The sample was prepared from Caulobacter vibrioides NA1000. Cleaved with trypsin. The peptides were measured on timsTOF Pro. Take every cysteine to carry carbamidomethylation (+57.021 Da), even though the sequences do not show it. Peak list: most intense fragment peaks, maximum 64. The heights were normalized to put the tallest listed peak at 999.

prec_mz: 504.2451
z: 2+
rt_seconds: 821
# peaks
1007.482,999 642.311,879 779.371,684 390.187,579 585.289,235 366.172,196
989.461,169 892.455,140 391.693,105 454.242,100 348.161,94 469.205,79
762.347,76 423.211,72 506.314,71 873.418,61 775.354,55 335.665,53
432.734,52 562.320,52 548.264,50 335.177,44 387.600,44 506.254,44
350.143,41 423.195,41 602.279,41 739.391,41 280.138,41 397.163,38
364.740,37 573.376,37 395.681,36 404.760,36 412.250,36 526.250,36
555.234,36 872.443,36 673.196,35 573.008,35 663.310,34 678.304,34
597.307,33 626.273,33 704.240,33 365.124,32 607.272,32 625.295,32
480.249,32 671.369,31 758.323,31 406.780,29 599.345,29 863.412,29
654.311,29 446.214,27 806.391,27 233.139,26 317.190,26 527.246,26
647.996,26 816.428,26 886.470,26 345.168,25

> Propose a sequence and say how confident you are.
{"DIHGMHAAR": "99%"}

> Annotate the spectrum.
  280.138 int. HAA
  317.190 y3
  348.161 b3-H2O
  366.172 b3
  390.187 y7^2
  397.163 int. GMHA
  423.195 b4
  454.242 y4
  585.289 y5
  625.295 y6-NH3
  642.311 y6
  762.347 y7-NH3
  779.371 y7
  892.455 y8
  1007.482 p

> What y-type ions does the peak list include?
y3, y4, y5, y6, y7 and y8.

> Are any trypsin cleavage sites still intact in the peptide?
The peptide contains none.

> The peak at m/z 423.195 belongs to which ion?
The peak at m/z 423.195 is b4: the first 4 residues (DIHG), charge 1+.